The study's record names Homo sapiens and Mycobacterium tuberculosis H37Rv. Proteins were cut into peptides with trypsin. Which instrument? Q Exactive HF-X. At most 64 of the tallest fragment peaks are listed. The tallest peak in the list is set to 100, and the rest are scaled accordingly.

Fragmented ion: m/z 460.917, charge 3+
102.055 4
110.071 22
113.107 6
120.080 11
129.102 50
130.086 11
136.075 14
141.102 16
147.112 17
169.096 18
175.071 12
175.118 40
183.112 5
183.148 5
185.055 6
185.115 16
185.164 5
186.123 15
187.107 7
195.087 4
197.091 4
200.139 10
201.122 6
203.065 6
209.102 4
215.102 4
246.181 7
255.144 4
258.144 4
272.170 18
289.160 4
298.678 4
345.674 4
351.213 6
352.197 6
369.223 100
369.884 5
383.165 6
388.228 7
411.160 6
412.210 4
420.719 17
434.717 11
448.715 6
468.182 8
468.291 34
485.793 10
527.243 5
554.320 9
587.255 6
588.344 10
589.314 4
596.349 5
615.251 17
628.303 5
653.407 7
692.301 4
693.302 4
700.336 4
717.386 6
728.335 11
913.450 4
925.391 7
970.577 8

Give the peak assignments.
{"175.118": "y1", "272.170": "y2", "369.223": "y3", "185.115": "y3 2+", "468.291": "y4", "653.407": "y5", "970.577": "y8", "485.793": "y8 2+", "554.320": "y9 2+", "369.884": "y9 3+", "203.065": "b2", "411.160": "b4", "468.182": "b5", "615.251": "b6", "728.335": "b7", "913.450": "b8", "255.144": "y2-NH3", "351.213": "y3-H2O", "352.197": "y3-NH3", "185.055": "b2-H2O", "448.715": "b8-NH3 2+", "175.071": "a2", "383.165": "a4", "587.255": "a6", "700.336": "a7", "195.087": "internal-HG", "209.102": "internal-AH", "110.071": "immonium H", "120.080": "immonium F"}

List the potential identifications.
1. DSAHGFLK(+57.02)VPPR, high, 90%